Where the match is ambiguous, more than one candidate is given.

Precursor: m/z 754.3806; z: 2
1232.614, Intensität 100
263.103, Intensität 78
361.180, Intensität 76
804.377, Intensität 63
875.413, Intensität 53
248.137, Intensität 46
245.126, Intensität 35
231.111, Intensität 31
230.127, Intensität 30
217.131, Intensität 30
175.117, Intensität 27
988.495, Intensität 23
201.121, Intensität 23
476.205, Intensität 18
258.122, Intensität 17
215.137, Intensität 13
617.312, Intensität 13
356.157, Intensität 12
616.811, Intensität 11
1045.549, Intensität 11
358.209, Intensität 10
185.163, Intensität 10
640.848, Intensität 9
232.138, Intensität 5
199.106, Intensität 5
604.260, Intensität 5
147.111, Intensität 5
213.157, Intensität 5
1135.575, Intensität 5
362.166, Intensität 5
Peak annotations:
y1 +R: 175.117
y2 +G: 232.138
y3 +Q(+0.98): 361.180
y4 +N(+0.98): 476.205
y5 +Q: 604.260
y7 +SI: 804.377
y8 +A: 875.413
y9 +L: 988.495
y11 +PF: 1232.614
y11^2: 616.811
b2-18: 258.122
b3-17: 356.157
a2: 248.137
internal SI: 201.121
internal FP-28: 217.131
internal FP: 245.126
internal PFL: 358.209
y11^2 isotope: 617.312
Candidates:
- QFPFLASIQN(+0.98)Q(+0.98)GR (0.99)
Molecular formula: C68H102N18O21

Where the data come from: The sample derives from Homo sapiens. Conditions of this sample: material: dental calculus. The peptides come from proteins digested with trypsin. Recorded on Q Exactive.